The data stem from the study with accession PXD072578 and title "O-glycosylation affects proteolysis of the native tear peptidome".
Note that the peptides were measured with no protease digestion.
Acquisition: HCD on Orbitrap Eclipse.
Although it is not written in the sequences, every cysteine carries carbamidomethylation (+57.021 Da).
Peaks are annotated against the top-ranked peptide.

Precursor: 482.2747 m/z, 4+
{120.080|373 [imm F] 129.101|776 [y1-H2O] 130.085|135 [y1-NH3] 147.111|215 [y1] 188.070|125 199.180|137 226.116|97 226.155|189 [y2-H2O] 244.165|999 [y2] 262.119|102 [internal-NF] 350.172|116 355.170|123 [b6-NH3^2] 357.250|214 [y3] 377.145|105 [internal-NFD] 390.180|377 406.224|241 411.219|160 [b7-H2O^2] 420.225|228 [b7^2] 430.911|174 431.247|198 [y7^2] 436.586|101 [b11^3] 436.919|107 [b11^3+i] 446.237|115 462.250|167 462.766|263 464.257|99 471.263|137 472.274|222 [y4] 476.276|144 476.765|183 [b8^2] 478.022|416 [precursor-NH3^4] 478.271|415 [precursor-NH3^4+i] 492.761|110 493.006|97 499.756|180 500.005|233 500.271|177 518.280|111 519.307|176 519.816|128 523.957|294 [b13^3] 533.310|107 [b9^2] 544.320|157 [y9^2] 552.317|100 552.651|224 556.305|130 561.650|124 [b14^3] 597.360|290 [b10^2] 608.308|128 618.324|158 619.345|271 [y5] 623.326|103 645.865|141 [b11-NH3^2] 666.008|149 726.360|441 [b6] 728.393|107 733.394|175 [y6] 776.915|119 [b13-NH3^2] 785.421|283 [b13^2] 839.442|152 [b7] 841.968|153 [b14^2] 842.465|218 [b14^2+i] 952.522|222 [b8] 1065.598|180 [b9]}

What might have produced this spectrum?
[Gln->pyro-Glu]-QDNTRKIIIKNFDIPK (99%)